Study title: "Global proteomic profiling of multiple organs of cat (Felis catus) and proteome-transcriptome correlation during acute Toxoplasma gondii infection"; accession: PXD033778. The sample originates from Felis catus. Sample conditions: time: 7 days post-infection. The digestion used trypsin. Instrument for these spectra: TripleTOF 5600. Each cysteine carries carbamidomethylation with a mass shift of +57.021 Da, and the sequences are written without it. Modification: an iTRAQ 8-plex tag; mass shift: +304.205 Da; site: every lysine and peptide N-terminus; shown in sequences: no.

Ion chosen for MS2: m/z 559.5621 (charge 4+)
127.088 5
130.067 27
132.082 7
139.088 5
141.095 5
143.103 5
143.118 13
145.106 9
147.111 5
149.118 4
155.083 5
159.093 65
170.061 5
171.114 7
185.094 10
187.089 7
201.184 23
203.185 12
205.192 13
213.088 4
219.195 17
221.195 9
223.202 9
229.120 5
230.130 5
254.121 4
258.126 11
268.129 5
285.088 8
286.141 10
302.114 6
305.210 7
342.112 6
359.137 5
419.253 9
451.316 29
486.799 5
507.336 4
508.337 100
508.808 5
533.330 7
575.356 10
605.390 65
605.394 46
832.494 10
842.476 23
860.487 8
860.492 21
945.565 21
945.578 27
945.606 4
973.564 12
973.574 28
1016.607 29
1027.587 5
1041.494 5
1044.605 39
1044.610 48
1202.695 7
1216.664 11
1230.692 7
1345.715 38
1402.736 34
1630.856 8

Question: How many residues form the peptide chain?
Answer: 15 amino acid residues.

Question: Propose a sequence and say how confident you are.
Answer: NRPTSIAWDGLDPGK 99%

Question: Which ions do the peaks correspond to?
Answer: int(GL-CO) = 143.118; int(PG) = 155.083; immonium W = 159.093; int(GL) = 171.114; int(DP-CO) = 185.094; int(DP) = 213.088; int(LD) = 229.120; int(PTS-H2O) = 268.129; int(PTS) = 286.141; int(WD) = 302.114; intact tag = 305.210; int(WDG) = 359.137; b1 = 419.253; y1 = 451.316; y2 = 508.337; b2 = 575.356; y3 = 605.394; a5 = 832.494; b5-H2O = 842.476; b5 = 860.492; a6 = 945.578; b6 = 973.574; b7-NH3 = 1027.587; b7 = 1044.610; a8 = 1202.695; b8 = 1230.692; b9 = 1345.715; b10 = 1402.736; b12 = 1630.856